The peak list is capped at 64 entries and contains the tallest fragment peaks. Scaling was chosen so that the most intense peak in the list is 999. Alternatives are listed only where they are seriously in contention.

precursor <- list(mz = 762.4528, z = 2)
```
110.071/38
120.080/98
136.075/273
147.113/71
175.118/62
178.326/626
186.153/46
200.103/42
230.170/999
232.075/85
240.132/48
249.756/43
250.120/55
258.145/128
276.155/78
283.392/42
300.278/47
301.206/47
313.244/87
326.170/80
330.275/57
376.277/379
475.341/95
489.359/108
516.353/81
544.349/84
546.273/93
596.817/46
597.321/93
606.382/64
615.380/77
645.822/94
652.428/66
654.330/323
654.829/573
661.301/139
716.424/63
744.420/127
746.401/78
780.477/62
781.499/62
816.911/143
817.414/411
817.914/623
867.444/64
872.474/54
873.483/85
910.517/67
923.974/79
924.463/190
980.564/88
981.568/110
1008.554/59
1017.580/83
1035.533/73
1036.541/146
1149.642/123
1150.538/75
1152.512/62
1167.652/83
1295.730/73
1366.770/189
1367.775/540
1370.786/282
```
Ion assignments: 376.277: y1, 489.359: y2, 652.428: y3, 780.477: y4, 980.564: y6, 544.349: b2, 615.380: b3, 744.420: b4, 872.474: b5, 1035.533: b6, 330.275: a1, 516.353: a2, 716.424: a4, 136.075: imm. Y, 230.170: intact tag
Suggested sequence: K[TMT6plex]WAEQYLK[TMT6plex]
Confidence in the match: 75%
Competing matches: another sequence or form (prob. 25%)

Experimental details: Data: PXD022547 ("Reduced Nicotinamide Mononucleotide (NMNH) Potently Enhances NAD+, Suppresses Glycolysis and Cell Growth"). Material from Homo sapiens was analysed. Sample conditions: material: cultured cells. The peptides come from proteins digested with trypsin. Mass spectrometer: Orbitrap Fusion Lumos. Fragmentation method: HCD.